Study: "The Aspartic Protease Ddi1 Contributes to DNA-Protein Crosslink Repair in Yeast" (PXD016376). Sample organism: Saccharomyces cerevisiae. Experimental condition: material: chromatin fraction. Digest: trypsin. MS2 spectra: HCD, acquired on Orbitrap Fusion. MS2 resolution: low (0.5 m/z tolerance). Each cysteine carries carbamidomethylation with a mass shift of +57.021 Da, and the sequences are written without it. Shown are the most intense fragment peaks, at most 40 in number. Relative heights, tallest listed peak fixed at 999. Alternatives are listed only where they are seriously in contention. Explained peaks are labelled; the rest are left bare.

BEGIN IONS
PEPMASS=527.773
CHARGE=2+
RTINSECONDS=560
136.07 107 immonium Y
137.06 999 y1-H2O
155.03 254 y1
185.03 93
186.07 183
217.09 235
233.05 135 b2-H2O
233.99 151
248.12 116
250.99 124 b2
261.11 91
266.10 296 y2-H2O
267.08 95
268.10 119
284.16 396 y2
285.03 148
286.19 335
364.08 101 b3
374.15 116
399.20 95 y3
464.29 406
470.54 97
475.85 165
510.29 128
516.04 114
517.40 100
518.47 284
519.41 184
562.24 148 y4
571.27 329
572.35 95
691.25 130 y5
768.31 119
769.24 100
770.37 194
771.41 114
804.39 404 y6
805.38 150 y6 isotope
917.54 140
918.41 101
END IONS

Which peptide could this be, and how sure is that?
NK[Label:13C(6)15N(2)]LEYDEK[Label:13C(6)15N(2)] (99%)